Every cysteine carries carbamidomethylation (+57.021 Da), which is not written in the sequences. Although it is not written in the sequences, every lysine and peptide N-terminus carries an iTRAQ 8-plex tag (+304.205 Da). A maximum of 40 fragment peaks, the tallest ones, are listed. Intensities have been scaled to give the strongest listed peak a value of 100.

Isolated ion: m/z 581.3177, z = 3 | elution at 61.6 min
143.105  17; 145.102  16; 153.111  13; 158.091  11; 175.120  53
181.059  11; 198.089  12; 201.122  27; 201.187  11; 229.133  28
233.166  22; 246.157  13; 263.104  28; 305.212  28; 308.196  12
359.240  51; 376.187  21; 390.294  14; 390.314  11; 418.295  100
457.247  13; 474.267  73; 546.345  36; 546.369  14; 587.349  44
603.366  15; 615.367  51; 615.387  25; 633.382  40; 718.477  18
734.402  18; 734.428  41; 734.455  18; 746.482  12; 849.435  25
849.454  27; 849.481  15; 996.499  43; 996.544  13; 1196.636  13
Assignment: LQSLFDFIDIAR (prob. 99%)
PTMs: only the fixed ones
Intensity explained: 75%
Bond coverage: 11 of 11
Observed mass: 1740.931 Da
Order taken from the database: none
Interpreted peaks: 158.091 (y1-NH3); 175.120 (y1); 201.122 (int. SL); 229.133 (y2-NH3); 246.157 (y2); 263.104 (int. FD); 305.212 (intact tag); 359.240 (y3); 376.187 (int. LFD); 390.294 (a1); 418.295 (b1); 457.247 (y4-NH3); 474.267 (y4); 546.345 (b2); 587.349 (y5); 615.367 (b3-H2O); 633.382 (b3); 718.477 (a4); 734.428 (y6); 746.482 (b4); 849.454 (y7); 996.499 (y8); 1196.636 (y10)

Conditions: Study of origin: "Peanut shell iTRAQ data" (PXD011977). Organism(s): Arachis hypogaea. Conditions of this sample: run type: fraction series; material: shell; extract: high-pH reversed-phase peptide fraction; itraq channels: mixed treatment conditions. Enzyme used for proteolysis: trypsin. Instrument of acquisition: TripleTOF 5600.